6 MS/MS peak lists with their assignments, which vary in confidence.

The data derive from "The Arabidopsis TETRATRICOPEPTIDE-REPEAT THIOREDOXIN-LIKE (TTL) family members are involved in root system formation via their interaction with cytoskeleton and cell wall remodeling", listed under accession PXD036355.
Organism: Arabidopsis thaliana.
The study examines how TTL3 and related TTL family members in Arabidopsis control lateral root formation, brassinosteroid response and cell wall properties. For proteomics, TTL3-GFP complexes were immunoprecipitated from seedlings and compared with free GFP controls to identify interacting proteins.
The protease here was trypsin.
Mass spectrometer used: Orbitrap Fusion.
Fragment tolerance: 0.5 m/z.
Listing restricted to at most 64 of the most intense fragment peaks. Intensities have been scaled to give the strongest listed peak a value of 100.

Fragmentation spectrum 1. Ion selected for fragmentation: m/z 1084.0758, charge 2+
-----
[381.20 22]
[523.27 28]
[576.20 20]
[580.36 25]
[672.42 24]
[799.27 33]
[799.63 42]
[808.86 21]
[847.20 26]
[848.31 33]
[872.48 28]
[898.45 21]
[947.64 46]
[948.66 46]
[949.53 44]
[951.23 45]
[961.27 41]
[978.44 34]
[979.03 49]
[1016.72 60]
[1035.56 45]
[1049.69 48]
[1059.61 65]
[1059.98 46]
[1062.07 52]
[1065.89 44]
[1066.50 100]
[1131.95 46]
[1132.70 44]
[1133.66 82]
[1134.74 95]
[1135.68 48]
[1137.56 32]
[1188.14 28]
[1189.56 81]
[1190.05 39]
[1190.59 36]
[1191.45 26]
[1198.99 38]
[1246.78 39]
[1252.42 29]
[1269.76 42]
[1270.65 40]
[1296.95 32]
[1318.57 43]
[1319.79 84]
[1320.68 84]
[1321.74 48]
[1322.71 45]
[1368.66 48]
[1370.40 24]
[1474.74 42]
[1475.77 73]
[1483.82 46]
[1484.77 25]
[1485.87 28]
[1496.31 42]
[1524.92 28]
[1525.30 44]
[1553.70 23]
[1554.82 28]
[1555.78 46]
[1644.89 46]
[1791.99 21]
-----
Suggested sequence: (+26)-IQLAAGIDGIQYVQFDYVK
Confidence: probable
Theoretical neutral mass: 2166.1361 Da
Matched peaks: 381.20 -> b3, 523.27 -> b5, 580.36 -> b6, 799.63 -> y6, 898.45 -> y7, 978.44 -> b10, 1189.56 -> y9, 1269.76 -> b12, 1270.65 -> b12 isotope, 1368.66 -> b13, 1474.74 -> y12, 1644.89 -> y14

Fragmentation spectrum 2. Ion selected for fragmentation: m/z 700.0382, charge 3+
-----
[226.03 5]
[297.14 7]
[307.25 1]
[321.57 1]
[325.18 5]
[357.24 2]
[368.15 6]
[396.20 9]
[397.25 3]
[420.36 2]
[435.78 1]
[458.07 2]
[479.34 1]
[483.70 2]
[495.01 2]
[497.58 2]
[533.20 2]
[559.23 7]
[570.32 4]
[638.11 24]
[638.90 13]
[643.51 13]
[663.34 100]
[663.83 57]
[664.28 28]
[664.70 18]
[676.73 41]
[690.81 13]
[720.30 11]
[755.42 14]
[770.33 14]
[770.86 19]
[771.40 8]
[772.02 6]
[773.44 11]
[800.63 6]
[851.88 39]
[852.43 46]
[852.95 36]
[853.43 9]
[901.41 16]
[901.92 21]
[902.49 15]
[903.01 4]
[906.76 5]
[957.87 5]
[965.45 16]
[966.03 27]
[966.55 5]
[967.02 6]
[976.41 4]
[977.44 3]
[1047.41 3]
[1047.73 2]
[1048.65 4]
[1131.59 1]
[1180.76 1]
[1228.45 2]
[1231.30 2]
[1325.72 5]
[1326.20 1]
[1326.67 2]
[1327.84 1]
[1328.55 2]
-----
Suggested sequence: APQVYTIPPPKEQMAK(cam)DK
Confidence: uncertain
Close rivals: APQVYTIPPPKE(cam)QMAKDK [outside chance]; APQVYTIPPPK(cam)EQMAKDK [outside chance]
The site of the modification is ambiguous.
Matched peaks for the first candidate: 297.14 -> b3, 325.18 -> y5++, 368.15 -> a4, 396.20 -> b4, 559.23 -> b5, 638.11 -> y16-H2O+++, 663.34 -> y11++, 676.73 -> y17+++, 720.30 -> y12++, 755.42 -> b7-H2O, 770.86 -> y13++, 773.44 -> b7, 851.88 -> y14++, 901.92 -> y15++, 965.45 -> y16++, 976.41 -> b17++, 1131.59 -> y9, 1325.72 -> y11

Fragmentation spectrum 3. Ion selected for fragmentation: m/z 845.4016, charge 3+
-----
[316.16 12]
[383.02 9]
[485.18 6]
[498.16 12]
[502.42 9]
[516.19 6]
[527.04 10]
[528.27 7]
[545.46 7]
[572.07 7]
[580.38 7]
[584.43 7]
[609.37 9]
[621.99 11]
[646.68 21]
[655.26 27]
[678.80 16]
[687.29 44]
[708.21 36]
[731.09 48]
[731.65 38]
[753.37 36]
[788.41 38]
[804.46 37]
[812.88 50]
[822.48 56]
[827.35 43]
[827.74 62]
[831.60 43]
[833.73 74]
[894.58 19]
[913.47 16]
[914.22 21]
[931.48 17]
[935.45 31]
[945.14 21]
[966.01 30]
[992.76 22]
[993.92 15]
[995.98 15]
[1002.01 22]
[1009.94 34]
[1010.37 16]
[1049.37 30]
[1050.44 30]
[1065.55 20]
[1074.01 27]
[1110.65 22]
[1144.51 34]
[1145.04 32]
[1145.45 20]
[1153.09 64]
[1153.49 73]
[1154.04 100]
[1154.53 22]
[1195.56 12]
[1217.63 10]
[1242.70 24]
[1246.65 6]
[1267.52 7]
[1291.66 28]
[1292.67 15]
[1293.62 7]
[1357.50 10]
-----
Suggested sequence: VESAEEQVKELNQNLNSSEEEK picked at isotope +1
Confidence: secure
Theoretical neutral mass: 2532.1827 Da
Matched peaks: 316.16 -> b3, 498.16 -> b5-H2O, 621.99 -> b11++, 646.68 -> y11++, 678.80 -> b12++, 708.21 -> y6, 822.48 -> y7, 831.60 -> y14++, 913.47 -> b16++, 935.45 -> y8, 945.14 -> y16++, 1009.94 -> y17++, 1049.37 -> y9, 1074.01 -> y18++, 1153.49 -> y20++, 1217.63 -> y21++, 1242.70 -> b11, 1291.66 -> y11, 1292.67 -> y11 isotope

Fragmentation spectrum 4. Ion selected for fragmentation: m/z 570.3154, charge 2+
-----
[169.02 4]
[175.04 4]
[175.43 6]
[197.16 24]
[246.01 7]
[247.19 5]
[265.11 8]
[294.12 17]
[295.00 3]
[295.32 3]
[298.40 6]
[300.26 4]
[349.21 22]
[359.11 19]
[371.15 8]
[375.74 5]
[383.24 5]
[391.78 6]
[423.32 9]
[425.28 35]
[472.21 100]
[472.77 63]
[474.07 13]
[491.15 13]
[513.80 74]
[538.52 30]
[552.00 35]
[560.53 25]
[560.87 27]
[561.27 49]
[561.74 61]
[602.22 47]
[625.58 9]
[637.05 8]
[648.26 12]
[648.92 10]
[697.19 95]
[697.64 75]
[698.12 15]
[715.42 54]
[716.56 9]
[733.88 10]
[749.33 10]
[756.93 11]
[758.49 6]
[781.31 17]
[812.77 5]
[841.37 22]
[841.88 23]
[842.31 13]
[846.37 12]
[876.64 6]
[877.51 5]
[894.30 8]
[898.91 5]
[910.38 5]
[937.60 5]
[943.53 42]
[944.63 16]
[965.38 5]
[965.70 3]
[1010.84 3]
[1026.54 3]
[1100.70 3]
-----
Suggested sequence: unidentified

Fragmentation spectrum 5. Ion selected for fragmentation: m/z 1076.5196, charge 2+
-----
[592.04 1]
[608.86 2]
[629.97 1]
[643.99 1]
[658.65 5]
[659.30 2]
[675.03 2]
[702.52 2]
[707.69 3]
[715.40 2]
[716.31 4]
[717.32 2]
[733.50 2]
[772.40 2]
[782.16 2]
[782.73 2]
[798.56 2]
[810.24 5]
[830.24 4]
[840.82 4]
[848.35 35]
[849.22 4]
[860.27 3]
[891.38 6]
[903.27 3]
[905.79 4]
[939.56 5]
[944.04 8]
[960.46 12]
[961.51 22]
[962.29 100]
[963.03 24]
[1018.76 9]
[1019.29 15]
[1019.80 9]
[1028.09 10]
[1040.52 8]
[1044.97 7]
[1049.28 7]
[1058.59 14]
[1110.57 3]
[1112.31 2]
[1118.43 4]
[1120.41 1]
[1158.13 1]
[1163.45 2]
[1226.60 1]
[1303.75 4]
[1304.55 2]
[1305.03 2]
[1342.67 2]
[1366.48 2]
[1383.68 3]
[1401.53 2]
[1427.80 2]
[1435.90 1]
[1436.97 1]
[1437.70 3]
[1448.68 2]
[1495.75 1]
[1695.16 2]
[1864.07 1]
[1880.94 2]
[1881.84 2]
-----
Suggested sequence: IKEWYEK(cam)HGNSHQGEPR
Confidence: uncertain
Close rivals: IKEWYEKH(cam)GNSHQGEPR [outside chance]
The site of the modification is ambiguous.
Matched peaks for the first candidate: 810.24 -> y7, 848.35 -> b13++, 891.38 -> y14++, 1118.43 -> y10, 1401.53 -> a11, 1880.94 -> b15, 1881.84 -> b15 isotope

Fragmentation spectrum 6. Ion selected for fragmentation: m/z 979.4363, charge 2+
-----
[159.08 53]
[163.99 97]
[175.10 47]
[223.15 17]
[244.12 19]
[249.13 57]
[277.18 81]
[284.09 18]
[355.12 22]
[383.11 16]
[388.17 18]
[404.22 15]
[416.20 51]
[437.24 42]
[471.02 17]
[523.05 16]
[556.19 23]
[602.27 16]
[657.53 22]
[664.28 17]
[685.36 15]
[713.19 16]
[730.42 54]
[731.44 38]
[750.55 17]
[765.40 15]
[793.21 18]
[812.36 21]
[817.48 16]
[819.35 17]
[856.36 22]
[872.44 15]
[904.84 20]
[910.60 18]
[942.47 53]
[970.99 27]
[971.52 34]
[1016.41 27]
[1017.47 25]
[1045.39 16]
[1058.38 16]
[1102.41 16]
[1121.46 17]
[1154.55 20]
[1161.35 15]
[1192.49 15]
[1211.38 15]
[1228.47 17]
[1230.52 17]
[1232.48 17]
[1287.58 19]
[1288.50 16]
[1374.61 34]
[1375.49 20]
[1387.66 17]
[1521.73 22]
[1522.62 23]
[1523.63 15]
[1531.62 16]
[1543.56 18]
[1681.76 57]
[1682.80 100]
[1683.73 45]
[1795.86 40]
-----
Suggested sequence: (+26)-HIC(cam)FSGQC(cam)PDQADLQR
Confidence: probable
Theoretical neutral mass: 1956.8571 Da
Matched peaks: 163.99 -> b1, 175.10 -> y1, 249.13 -> a2, 277.18 -> b2, 416.20 -> y3, 437.24 -> b3, 556.19 -> a4, 602.27 -> y5, 730.42 -> y6, 856.36 -> b7, 942.47 -> y8, 1016.41 -> b8, 1102.41 -> y9, 1211.38 -> b10-NH3, 1228.47 -> b10, 1230.52 -> y10, 1287.58 -> y11, 1288.50 -> y11 isotope, 1374.61 -> y12, 1375.49 -> y12 isotope, 1521.73 -> y13, 1522.62 -> y13 isotope, 1681.76 -> y14